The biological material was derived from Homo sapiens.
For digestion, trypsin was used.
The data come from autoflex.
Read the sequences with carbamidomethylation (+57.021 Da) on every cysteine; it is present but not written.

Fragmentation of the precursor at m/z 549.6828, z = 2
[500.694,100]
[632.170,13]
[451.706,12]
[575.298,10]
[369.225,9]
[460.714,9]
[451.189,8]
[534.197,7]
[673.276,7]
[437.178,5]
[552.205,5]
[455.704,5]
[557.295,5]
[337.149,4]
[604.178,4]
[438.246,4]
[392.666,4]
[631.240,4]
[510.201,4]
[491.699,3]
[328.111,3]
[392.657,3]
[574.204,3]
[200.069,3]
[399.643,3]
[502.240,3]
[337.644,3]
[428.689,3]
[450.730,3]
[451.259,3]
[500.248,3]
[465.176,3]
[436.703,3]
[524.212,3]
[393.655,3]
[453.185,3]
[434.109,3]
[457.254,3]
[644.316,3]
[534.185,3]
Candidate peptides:
1) S(+79.97)EEHS(+79.97)PPR: strong, 90%
Mass error: -6.3 ppm; Cleavages seen: 2 of 7; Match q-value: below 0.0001; Protein: RNA-binding protein 12B (RBM12B, Q8IXT5); Protein's organism: Homo sapiens; Observed mass: 1097.351 Da; Order not fixed by the main ion series: S1-E3, H4-S5, P6-R8
Ions assigned: {"b3-H3PO4": 328.111, "y5++": 337.149, "y3": 369.225, "y6-H2O++": 392.657, "internal EHS(+79.97)": 434.109, "y4-H3PO4": 438.246, "b4-H3PO4": 465.176, "precursor-H3PO4++": 500.694, "y5-H3PO4": 575.298, "b5-H3PO4": 632.170, "y5": 673.276}